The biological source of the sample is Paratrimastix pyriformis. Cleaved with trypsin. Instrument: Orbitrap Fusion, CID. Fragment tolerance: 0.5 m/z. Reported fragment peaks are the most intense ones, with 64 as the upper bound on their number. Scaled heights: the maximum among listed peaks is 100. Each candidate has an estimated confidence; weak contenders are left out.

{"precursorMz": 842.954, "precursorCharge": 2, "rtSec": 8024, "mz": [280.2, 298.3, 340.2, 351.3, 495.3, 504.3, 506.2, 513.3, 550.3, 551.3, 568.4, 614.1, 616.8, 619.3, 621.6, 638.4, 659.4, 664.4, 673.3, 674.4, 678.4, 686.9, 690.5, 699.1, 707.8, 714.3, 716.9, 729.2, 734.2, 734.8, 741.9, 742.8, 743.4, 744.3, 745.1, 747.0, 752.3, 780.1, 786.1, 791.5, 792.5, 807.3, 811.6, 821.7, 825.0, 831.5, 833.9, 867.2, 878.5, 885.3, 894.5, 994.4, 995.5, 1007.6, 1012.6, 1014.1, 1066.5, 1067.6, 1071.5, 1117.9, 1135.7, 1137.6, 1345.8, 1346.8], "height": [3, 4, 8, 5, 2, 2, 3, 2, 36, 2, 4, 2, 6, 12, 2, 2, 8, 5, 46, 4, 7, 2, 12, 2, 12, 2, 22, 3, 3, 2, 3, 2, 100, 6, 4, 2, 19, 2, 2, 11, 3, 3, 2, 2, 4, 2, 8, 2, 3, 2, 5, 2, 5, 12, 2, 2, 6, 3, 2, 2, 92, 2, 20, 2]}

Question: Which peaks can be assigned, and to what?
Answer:
340.2  y3 +SAY
550.3  y5 +PI
678.4  y6 +Q
807.3  y7 +E
894.5  y8 +S
995.5  y9 +T
1066.5  y10 +A
506.2  b2 +(tmt)-YL
619.3  b3 +I
690.5  b4 +A
791.5  b5 +T
878.5  b6 +S
1007.6  b7 +E
1135.7  b8 +Q
1345.8  b10 +PI
833.9  precursor-H2O++
551.3  y5 isotope
792.5  b5 isotope
1067.6  y10 isotope
1346.8  b10 isotope

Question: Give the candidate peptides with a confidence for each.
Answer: (tmt)-YLIATSEQPISAY
Assignment confidence: 0.99

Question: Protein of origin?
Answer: serine--tRNA ligase (PAPYR_8621, A0ABQ8UAB9), residues 259 to 271.